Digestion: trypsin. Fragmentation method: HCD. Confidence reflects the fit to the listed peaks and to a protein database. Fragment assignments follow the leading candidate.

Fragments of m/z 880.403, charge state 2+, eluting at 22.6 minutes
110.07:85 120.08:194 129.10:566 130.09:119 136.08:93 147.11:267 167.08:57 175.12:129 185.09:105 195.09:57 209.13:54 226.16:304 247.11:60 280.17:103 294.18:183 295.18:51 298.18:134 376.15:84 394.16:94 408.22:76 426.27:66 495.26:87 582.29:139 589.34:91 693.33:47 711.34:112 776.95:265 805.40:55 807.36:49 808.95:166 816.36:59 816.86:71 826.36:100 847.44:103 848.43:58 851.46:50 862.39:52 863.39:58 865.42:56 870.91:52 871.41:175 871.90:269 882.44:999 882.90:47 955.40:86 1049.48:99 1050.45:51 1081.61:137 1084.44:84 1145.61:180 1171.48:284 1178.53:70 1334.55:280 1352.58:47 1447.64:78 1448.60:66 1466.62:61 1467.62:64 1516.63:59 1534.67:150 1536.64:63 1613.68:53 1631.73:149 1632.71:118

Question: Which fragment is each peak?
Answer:
y(1) +K: 147.11
y(2) +F: 294.18
y(3) +N: 408.22
y(4) +S: 495.26
y(5) +S: 582.29
y(6) +E: 711.34
y(7) +D: 826.36
y(8) +E: 955.40
y(9) +E: 1084.44
y(10) +S: 1171.48
y(11) +Y: 1334.55
y(12) +L: 1447.64
y(13) +S: 1534.67
y(14) +P: 1631.73
y(14)^2: 816.36
b(2) +KP: 226.16
b(4) +SL: 426.27
b(5) +Y: 589.34
b(7) +SE: 805.40
b(9) +ED: 1049.48
b(10) +E: 1178.53
b(12) +SS: 1352.58
b(13) +N: 1466.62
b(14) +F: 1613.68
b(14)^2: 807.36
y(1)-18: 129.10
y(1)-17: 130.09
y(6)-18: 693.33
y(13)-18: 1516.63
b(2)-17: 209.13
b(3)-18: 295.18
b(13)-18: 1448.60
parent-18^2: 871.41
parent-17^2: 871.90
internal PS-18: 167.08
internal PS: 185.09
internal PSL-18: 280.17
internal PSL: 298.18
imm F: 120.08
imm Y: 136.08
y(14)^2 iso1: 816.86
b(13) iso1: 1467.62

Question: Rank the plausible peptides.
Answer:
  KPSLYSEEDESSNFK [99%]

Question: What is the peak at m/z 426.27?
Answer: mz=426.27; ion=b(4); description=the first 4 residues (KPSL), charge 1+

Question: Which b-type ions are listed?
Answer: b2, b4, b5, b7, b9, b10, b12, b13 and b14.